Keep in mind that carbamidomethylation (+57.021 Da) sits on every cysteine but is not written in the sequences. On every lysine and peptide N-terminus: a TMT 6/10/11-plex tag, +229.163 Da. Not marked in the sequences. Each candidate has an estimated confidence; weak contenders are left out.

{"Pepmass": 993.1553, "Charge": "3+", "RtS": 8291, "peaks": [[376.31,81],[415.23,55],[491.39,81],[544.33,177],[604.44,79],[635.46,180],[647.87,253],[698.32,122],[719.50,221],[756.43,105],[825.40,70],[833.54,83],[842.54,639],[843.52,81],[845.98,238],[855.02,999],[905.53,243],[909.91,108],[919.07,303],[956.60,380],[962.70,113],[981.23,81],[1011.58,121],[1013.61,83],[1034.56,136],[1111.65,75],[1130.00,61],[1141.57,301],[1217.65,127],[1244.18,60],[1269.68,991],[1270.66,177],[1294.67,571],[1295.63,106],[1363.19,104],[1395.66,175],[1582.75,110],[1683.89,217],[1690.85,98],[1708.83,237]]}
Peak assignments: 376.31 -> y1, 491.39 -> y2, 604.44 -> y3, 719.50 -> y4, 905.53 -> y5, 1034.56 -> y6, 1294.67 -> y8, 647.87 -> y8^2+, 1395.66 -> y9, 698.32 -> y9^2+, 1708.83 -> y12, 855.02 -> y12^2+, 919.07 -> y13^2+, 1011.58 -> y15^2+, 1111.65 -> y17^2+, 1217.65 -> y19^2+, 415.23 -> b3, 544.33 -> b4, 756.43 -> b6, 956.60 -> b8, 1013.61 -> b9, 1141.57 -> b10, 1269.68 -> b11, 635.46 -> b11^2+, 1582.75 -> b14, 1683.89 -> b15, 842.54 -> b15^2+, 1130.00 -> b19^2+, 1244.18 -> b21^2+, 1690.85 -> y12-H2O, 845.98 -> y12-H2O^2+, 909.91 -> y13-H2O^2+, 825.40 -> b7-H2O, 833.54 -> b15-H2O^2+, 1270.66 -> b11 isotope, 1295.63 -> y8 isotope
Likeliest peptide: AGGEPDSLGQQPTDTPYEWDLDK
ID confidence: 99%
Theoretical neutral mass: 2976.4395 Da
Precursor error: +1.5 ppm
Bonds covered: 15 of 22
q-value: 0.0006
Precursor neutral mass: 2976.444 Da
Peptide ends: one end was not made by the enzyme
Order not fixed by the main ion series: A1-G3, P5-D6, S7-L8, P12-D14, P16-Y17

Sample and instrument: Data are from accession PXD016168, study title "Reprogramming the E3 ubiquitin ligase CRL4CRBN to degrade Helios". The origin of the sample is Homo sapiens. Sample details: run type: fraction series; strain: Jurkat; material: cells; health: T-cell acute lymphoblastic leukemia cell line; time: 4 hours; tmt channels: vehicle (DMSO) x3, ALV1 1 µM, ALV2 1 µM; fraction: 8. The digesting enzyme was trypsin. Instrument: Orbitrap Fusion Lumos; fragmentation: CID. Fragment m/z values are accurate only to about 0.5.